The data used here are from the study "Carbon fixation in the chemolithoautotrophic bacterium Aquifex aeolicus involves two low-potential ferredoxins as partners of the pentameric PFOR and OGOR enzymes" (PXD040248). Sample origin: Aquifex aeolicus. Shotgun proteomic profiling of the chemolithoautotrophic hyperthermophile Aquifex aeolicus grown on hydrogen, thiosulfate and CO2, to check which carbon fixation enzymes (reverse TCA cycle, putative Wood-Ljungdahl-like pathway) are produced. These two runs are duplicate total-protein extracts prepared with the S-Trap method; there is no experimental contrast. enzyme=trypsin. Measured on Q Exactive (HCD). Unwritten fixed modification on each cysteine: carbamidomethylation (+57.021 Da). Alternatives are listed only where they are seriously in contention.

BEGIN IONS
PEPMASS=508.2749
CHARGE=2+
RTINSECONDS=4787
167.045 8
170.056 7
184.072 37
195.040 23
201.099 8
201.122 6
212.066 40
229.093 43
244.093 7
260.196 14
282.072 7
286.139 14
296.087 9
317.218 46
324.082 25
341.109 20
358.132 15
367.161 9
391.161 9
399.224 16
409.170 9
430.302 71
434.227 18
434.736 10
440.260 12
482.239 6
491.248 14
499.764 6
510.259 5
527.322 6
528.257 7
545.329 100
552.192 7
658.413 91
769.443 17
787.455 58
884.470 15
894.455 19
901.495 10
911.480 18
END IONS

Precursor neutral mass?
1014.535 Da, found by subtracting 1.00728 from the m/z and multiplying the difference by 2.

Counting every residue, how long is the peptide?
The peptide has 9 residues.

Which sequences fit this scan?
NNELDLGIK
Reliability: very strong, 99%

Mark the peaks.
201.099: a2; 212.066: b2-NH3; 229.093: b2; 244.093: internal NE; 260.196: y2; 286.139: internal DLG; 317.218: y3; 341.109: b3-NH3; 358.132: b3; 399.224: internal LDLG; 430.302: y4; 499.764: parent-NH3++; 527.322: y5-H2O; 545.329: y5; 658.413: y6; 769.443: y7-H2O; 787.455: y7; 884.470: y8-NH3; 901.495: y8

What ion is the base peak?
The ion at m/z 545.329 is y5, corresponding to the last 5 residues (DLGIK), charge 1+.

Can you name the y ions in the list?
y2, y3, y4, y5, y6, y7 and y8.